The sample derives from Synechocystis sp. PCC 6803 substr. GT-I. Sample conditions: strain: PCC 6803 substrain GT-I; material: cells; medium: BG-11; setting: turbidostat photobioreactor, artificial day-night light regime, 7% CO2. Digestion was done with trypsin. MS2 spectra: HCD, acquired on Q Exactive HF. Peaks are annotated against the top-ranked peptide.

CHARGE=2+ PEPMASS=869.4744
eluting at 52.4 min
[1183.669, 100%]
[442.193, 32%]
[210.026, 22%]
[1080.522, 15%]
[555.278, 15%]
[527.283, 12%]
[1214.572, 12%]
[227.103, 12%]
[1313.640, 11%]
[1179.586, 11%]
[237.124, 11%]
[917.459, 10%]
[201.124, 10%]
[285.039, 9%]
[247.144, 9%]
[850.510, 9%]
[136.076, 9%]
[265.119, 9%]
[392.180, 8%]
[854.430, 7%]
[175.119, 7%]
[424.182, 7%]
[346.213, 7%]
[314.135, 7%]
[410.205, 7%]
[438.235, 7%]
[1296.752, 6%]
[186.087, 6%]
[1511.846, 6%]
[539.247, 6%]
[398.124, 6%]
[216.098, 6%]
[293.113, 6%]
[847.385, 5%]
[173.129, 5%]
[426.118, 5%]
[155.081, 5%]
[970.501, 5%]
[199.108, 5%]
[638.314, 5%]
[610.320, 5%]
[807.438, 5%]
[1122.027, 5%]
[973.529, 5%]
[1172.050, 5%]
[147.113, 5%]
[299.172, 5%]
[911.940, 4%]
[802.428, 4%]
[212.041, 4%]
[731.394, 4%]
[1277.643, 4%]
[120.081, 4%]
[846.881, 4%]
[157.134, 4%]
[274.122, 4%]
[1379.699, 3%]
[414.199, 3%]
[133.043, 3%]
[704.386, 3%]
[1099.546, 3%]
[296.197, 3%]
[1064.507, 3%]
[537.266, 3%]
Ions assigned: y1+ +R (175.119) | y8+ (973.529) | y10+ +PI (1183.669) | y11+ +I (1296.752) | y13+ +SQ (1511.846) | b2+ +PE (227.103) | b3+ +S (314.135) | b4+ +Q (442.193) | b5+ +I (555.278) | b4-H2O+ (424.182) | b5-H2O+ (537.266) | a2+ (199.108) | a4+ (414.199) | a5+ (527.283)
Candidate: PESQIPIEELQLSVR - 90%
Modifications: none
Monoisotopic mass: 1736.9309 Da
Error: +1.9 ppm
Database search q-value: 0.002
Taxon: Synechocystis sp.
Observed mass: 1736.934 Da
Order not fixed by the main ion series: P1-E2, P6-I7, E8-V14